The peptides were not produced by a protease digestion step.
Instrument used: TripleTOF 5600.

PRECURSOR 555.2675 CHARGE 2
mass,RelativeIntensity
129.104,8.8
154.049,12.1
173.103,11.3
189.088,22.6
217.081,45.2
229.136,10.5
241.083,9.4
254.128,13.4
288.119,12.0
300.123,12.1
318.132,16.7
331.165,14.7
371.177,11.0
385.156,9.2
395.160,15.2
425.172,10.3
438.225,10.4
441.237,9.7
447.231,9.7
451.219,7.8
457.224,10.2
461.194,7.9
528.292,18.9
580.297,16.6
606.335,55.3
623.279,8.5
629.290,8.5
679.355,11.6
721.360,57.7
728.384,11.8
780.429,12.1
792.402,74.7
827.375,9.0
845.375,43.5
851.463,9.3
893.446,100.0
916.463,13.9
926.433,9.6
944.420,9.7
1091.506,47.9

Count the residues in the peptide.
Number of residues: 10.

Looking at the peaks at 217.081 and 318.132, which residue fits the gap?
A residue mass of 101.048, that of threonine (T), matches the observed gap of 101.051.

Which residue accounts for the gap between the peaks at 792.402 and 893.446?
The gap comes to 101.044. The residue that fits is threonine (T), residue mass 101.048.

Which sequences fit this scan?
#1 SETADANRVF	0.99

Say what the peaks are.
a2 189.088, b2 217.081, int(TAD) 288.119, b3-H2O 300.123, b3 318.132, y8-H2O^2 438.225, y8^2 447.231, y5 606.335, y6 721.360, y7 792.402, b8-H2O 827.375, b8 845.375, y8 893.446, b9-H2O 926.433

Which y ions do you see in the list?
y5, y6, y7 and y8.